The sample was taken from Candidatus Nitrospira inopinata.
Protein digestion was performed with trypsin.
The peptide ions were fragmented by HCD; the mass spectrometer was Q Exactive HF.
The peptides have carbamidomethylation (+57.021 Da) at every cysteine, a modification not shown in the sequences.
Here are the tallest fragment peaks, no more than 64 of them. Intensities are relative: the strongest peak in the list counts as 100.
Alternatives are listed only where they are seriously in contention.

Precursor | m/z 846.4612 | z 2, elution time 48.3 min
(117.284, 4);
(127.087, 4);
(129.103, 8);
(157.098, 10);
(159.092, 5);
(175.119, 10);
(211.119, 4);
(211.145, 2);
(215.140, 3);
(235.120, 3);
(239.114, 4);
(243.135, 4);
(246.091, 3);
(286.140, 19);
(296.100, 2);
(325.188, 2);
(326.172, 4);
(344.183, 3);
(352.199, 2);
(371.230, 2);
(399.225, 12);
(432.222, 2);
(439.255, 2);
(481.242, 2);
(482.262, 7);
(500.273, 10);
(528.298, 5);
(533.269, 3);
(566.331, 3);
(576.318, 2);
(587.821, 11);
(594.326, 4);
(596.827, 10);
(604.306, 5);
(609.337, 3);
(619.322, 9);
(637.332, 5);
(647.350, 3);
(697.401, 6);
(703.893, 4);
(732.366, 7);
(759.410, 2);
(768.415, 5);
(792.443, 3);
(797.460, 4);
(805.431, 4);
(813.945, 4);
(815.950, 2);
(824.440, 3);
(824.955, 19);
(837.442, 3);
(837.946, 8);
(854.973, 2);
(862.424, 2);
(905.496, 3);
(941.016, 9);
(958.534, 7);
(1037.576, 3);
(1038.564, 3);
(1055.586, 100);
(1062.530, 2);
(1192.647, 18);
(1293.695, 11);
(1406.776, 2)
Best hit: [+43.0058]-IELTHPLLQATGAER
P(correct): 85%
Runners-up: something else (15%)
Modified residues: carbamylation on the N-terminus | Chemical formula: C73H122N22O24 | Calculated mass: 1690.9002 Da | Error: +4.5 ppm | Intensity explained: 78% | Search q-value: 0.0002 | Neutral mass: 1690.908 Da | Order not shown by the fragments: G12-E14
Fragment annotation:
m/z 175.119: y1+
m/z 432.222: y4+
m/z 533.269: y5+
m/z 604.306: y6+
m/z 732.366: y7+
m/z 958.534: y9+
m/z 1055.586: y10+
m/z 528.298: y10++
m/z 1192.647: y11+
m/z 596.827: y11++
m/z 1293.695: y12+
m/z 647.350: y12++
m/z 1406.776: y13+
m/z 703.893: y13++
m/z 768.415: y14++
m/z 157.098: b1+
m/z 286.140: b2+
m/z 399.225: b3+
m/z 500.273: b4+
m/z 637.332: b5+
m/z 759.410: b14++
m/z 1037.576: y10-H2O+
m/z 1038.564: y10-NH3+
m/z 587.821: y11-H2O++
m/z 482.262: b4-H2O+
m/z 619.322: b5-H2O+
m/z 129.103: a1+
m/z 371.230: a3+
m/z 609.337: a5+
m/z 837.946: parent-NH3++
m/z 211.119: int TH-CO
m/z 211.145: int PL
m/z 215.140: int LT
m/z 235.120: int HP
m/z 239.114: int TH
m/z 243.135: int EL
m/z 326.172: int ELT-H2O
m/z 344.183: int ELT
m/z 352.199: int LTH
m/z 481.242: int ELTH